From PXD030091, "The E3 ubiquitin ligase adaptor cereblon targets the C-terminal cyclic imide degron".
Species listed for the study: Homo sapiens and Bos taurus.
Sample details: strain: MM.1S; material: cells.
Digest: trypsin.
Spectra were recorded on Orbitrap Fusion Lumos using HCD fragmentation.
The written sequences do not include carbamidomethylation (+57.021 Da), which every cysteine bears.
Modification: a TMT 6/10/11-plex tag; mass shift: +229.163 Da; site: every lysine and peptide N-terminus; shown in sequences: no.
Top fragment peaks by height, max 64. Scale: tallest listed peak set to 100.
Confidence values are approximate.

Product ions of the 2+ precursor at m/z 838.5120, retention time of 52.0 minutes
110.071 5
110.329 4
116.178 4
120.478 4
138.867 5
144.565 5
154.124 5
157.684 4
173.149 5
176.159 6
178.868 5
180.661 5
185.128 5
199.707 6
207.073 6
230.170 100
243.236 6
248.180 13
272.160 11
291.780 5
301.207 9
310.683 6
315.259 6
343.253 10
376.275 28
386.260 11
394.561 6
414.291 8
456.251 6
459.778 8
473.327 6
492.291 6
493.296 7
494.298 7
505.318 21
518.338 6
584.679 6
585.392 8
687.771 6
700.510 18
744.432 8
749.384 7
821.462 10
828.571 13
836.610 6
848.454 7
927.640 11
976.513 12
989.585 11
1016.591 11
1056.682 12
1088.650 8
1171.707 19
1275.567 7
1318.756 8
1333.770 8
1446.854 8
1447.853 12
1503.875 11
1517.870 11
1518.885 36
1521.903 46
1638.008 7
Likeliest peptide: LKQVEDEK
Posterior probability: 0.99
Mods: only the fixed ones
Formula: C66[13C]12H133N14[15N]3O22
Calculated monoisotopic mass: 1675.0125 Da
Precursor error: -1.8 ppm
Backbone bonds with an ion: 7 of 7
Measured neutral mass: 1675.009 Da
What each peak is:
230.170 cleaved tag
315.259 a1
343.253 b1
376.275 y1
505.318 y2
585.392 int(KQV)
700.510 b2
749.384 y4
828.571 b3
848.454 y5
927.640 b4
976.513 y6
1056.682 b5
1171.707 b6
1333.770 y7